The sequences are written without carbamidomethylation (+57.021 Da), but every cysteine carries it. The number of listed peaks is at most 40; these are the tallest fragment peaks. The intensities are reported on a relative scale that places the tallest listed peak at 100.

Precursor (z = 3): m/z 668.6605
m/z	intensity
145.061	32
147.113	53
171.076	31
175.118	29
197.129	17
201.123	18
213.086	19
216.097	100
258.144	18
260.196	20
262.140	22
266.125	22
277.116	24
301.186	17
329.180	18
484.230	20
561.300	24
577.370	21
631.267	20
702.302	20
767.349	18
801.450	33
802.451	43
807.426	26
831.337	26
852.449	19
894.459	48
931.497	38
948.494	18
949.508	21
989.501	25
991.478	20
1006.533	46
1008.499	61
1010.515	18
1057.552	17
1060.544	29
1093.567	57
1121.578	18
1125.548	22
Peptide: HQAFM[Oxidation]AELAANKDWLDK
Estimated confidence: 99%
Molecular formula: C89H134N24O27S | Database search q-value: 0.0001 | Source protein: Spectrin beta chain (Sptbn2, Q68FG2)
Identified fragments:
y1 147.113
y2 262.140
y4 561.300
y8 989.501
y9 1060.544
b2 266.125
b4 484.230
b5 631.267
b6 702.302
b7 831.337
b7-CH4SO 767.349

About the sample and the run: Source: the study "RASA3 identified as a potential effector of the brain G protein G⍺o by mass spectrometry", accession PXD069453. The sample was prepared from Mus musculus. Whole brain lysate pretreated with GDP or GTPγS; anti-Gαo or control IgG crosslinked-bead IP; short SDS-PAGE gel plug, in-gel trypsin digestion; nanoACQUITY UPLC C18, Q Exactive Plus DDA HCD. Recorded for this sample: material: whole brain lysate immunoprecipitate; treatment: control IgG IP; extract: gel plug in-gel tryptic digest. Protease: trypsin. Recorded on Q Exactive Plus.